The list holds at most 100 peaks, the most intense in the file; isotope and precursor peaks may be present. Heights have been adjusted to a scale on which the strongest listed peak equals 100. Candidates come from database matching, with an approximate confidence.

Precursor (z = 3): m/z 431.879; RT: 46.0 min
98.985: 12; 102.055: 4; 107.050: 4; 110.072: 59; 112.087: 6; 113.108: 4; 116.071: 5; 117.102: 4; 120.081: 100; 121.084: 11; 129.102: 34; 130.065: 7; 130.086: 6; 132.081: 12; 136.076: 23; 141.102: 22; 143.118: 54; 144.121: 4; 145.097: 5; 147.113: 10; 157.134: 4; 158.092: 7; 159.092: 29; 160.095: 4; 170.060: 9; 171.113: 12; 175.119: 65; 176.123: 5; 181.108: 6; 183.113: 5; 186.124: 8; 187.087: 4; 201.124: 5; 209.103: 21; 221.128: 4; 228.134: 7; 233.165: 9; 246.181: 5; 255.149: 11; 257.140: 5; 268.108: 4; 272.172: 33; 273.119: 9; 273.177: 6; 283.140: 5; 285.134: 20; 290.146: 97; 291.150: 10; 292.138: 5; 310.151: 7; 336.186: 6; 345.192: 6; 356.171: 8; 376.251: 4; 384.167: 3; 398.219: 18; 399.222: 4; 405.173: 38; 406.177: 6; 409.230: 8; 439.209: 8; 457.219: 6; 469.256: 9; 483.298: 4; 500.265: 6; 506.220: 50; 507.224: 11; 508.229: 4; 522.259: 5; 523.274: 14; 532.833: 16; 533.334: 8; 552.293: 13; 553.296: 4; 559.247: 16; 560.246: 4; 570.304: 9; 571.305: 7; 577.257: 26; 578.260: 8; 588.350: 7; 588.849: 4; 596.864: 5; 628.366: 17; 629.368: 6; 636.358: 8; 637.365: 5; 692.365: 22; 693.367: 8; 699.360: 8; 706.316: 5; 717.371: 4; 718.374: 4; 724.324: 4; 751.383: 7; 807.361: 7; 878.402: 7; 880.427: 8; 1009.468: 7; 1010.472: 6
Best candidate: LFHATFATDDR - 99%
Modified residues: none; Calculated monoisotopic mass: 1292.6149 Da; Share of listed intensity explained: 56%; Bond coverage: 8 of 10; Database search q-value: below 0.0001; Protein match: Enoyl-CoA hydratase, mitochondrial (echs1, A0A8C4DBT5); Protein's organism: Dicentrarchus labrax; Measured neutral mass: 1292.615 Da; Order not fixed by the main ion series: L1-H3
Assignments: 110.072 = immonium H, 112.087 = immonium R-NH3, 120.081 = immonium F, 121.084 = immonium F isotope, 158.092 = y1-NH3, 175.119 = y1, 176.123 = y1 isotope, 181.108 = HA-CO internal, 209.103 = HA internal, 233.165 = a2, 257.140 = FH-CO internal, 273.119 = y2-NH3, 285.134 = FH internal, 290.146 = y2, 291.150 = y2 isotope, 292.138 = HAT-H2O internal, 310.151 = HAT internal, 356.171 = FHA internal, 398.219 = b3, 399.222 = b3 isotope, 405.173 = y3, 406.177 = y3 isotope, 457.219 = FHAT internal, 469.256 = b4, 506.220 = y4, 507.224 = y4 isotope, 508.229 = y4 2nd isotope, 552.293 = b5-H2O, 553.296 = b5-H2O isotope, 559.247 = y5-H2O, 560.246 = y5-H2O isotope, 570.304 = b5, 571.305 = b5 isotope, 577.257 = y5, 578.260 = y5 isotope, 699.360 = b6-H2O, 706.316 = y6-H2O, 717.371 = b6, 718.374 = b6 isotope, 724.324 = y6, 807.361 = y7-H2O, 878.402 = y8-H2O

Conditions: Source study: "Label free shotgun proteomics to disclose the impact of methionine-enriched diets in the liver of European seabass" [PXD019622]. This sample is of Dicentrarchus labrax origin. Experimental condition: material: liver; time: 85 days of feeding. Digestion protease: trypsin. Instrument of acquisition: Q Exactive.